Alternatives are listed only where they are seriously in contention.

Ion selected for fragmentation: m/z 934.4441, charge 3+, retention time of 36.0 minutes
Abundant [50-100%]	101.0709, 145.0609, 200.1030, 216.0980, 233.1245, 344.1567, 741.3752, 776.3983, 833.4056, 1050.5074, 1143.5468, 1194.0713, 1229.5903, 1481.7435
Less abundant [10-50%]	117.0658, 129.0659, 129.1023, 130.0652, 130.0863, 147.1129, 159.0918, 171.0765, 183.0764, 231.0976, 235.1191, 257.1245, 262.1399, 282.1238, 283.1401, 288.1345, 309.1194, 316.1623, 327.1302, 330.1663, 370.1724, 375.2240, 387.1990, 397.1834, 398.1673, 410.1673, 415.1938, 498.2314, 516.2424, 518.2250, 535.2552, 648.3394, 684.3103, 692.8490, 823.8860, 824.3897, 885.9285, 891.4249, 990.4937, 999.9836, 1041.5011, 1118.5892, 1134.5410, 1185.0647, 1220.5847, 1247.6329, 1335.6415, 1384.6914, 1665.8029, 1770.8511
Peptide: SGAQATWTEVSW[Oxidation]PHEKVDGALC[Carbamidomethyl]LDK (75%)
Matched peaks: 147.11 is y1 | 262.14 is y2 | 375.22 is y3 | 535.26 is y4 | 648.34 is y5 | 776.40 is y7 | 891.42 is y8 | 990.49 is y9 | 1118.59 is y10 | 1247.63 is y11 | 1384.69 is y12 | 692.85 is y12 2+ | 1481.74 is y13 | 741.38 is y13 2+ | 1770.85 is y15 | 885.93 is y15 2+ | 999.98 is y17 2+ | 1050.51 is y18 2+ | 1143.55 is y19 2+ | 1194.07 is y20 2+ | 1229.59 is y21 2+ | 145.06 is b2 | 216.10 is b3 | 344.16 is b4 | 415.19 is b5 | 516.24 is b6 | 129.10 is y1-H2O | 130.09 is y1-NH3 | 518.23 is y4-NH3 | 316.16 is y5-NH3 2+ | 1665.80 is y14-H2O | 833.41 is y14-H2O 2+ | 1041.50 is y18-H2O 2+ | 1134.54 is y19-H2O 2+ | 1185.06 is y20-H2O 2+ | 1220.58 is y21-H2O 2+ | 327.13 is b4-NH3 | 397.18 is b5-H2O | 398.17 is b5-NH3 | 498.23 is b6-H2O | 684.31 is b7-H2O | 117.07 is a2 | 387.20 is a5 | 129.07 is int(GA) | 200.10 is int(AQ) | 231.10 is int(TE) | 235.12 is int(PH) | 257.12 is int(GAQ) | 288.13 is int(TW) | 330.17 is int(TEV) | 101.07 is immonium Q | 159.09 is immonium W

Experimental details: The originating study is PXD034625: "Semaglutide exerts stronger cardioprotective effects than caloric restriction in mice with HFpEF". The origin of the sample is Mus musculus. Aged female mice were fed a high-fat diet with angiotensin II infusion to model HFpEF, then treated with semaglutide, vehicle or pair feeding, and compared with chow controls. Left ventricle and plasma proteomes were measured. The sample: material: blood plasma. Digest: trypsin. MS2 fragmentation method: HCD.